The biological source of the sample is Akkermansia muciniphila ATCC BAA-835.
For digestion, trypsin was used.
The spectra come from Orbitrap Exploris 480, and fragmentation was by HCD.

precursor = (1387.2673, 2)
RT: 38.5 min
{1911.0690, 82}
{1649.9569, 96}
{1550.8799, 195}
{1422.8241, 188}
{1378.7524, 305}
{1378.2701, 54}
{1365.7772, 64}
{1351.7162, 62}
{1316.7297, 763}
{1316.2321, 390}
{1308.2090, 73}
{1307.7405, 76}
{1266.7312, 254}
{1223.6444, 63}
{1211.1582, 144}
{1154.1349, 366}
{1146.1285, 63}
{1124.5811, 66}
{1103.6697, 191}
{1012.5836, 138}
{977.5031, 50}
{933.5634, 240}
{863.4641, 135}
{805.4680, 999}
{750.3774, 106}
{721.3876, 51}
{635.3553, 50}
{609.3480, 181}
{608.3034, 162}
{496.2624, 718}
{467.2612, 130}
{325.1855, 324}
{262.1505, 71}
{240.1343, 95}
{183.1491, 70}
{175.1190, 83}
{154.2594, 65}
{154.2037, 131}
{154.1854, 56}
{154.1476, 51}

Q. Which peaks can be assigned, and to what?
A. {"y1": 175.12, "y2": 262.15, "y4": 496.26, "y5": 609.35, "y7": 805.47, "y8": 933.56, "y10": 1103.67, "y11": 1266.73, "y13": 1422.82, "y14": 1550.88, "y15": 1649.96, "y17": 1911.07, "y18++": 1012.58, "y21++": 1154.13, "y22++": 1211.16, "y24++": 1316.23, "b3": 240.13, "b5": 467.26, "b7": 635.36, "b8": 750.38, "b9": 863.46, "b10": 977.50, "b11": 1124.58, "b12": 1223.64, "precursor-NH3++": 1378.75, "int. PIN": 325.19, "int. PINPAD": 608.30, "y24++ iso1": 1316.73}

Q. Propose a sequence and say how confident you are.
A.
  AAPINPADINFVQGVYGLKPVLPHSR (prob. 99%)

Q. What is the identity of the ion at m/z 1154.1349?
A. That's y21++ at m/z 1154.1349, in other words the last 21 residues (PADINFVQGVYGLKPVLPHSR), charge 2+.

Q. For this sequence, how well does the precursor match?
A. Error +4.5 ppm vs. calculated m/z 1387.2610.

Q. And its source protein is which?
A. enoyl-[acyl-carrier-protein] reductase (Amuc_1190, B2URD0), residues 41 to 66.

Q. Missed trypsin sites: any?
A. Zero missed sites.